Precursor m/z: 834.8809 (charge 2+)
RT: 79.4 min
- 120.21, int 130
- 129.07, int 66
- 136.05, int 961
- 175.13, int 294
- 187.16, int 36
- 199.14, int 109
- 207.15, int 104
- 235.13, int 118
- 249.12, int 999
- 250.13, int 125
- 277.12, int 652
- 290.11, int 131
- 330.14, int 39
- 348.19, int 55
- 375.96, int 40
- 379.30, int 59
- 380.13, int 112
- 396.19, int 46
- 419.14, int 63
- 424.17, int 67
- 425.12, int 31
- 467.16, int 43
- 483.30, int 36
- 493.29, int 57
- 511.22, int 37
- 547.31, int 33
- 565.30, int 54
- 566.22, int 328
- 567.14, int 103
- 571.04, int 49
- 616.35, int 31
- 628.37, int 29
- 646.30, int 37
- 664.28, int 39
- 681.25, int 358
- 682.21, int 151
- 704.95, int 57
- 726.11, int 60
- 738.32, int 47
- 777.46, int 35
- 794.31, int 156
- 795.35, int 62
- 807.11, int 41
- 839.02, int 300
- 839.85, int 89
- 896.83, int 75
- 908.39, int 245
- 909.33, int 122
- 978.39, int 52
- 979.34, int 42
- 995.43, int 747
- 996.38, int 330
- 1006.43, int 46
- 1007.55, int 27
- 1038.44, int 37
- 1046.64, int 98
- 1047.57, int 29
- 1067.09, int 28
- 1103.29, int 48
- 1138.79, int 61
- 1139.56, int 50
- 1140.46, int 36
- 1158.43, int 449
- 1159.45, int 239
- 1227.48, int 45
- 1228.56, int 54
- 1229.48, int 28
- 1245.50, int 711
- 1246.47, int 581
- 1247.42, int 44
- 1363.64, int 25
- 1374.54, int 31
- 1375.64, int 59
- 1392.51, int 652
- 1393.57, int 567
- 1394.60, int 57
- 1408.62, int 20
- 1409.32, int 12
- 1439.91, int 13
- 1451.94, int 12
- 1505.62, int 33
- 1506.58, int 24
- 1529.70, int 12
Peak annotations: 120.21 [imm F] | 175.13 [y1] | 249.12 [a2] | 277.12 [b2] | 290.11 [y2] | 396.19 [a3] | 419.14 [y3] | 424.17 [b3] | 483.30 [a4] | 493.29 [b4-H2O] | 511.22 [b4] | 566.22 [y4] | 567.14 [y4 M+1] | 646.30 [a5] | 664.28 [y5-NH3] | 681.25 [y5] | 682.21 [y5 M+1] | 794.31 [y6] | 795.35 [y6 M+1] | 908.39 [y7] | 909.33 [y7 M+1] | 978.39 [y8-NH3] | 995.43 [y8] | 996.38 [y8 M+1] | 1158.43 [y9] | 1159.45 [y9 M+1] | 1227.48 [y10-H2O] | 1228.56 [y10-NH3] | 1229.48 [y10-NH3 M+1] | 1245.50 [y10] | 1246.47 [y10 M+1] | 1374.54 [y11-H2O] | 1375.64 [y11-NH3] | 1392.51 [y11] | 1393.57 [y11 M+1] | 1505.62 [y12] | 1506.58 [y12 M+1]
Plausible peptides:
1. YLFSYSNIDFEDR | high
PTMs: none; Formula: C77H105N17O25; Precursor mass error: +0.3 ppm; Share of listed intensity explained: 71%; Cleavages seen: 12 of 12; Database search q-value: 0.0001; Residues the ladder does not order: none

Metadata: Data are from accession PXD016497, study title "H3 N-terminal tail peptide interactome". Organism(s): Xenopus laevis. Conditions of this sample: material: egg extract; extract: biotinylated H3.3 N-terminal tail peptide pull-down, streptavidin beads. Cleaved with trypsin. Fragmentation: HCD; instrument: Orbitrap Fusion. MS2 resolution: low (0.5 m/z tolerance).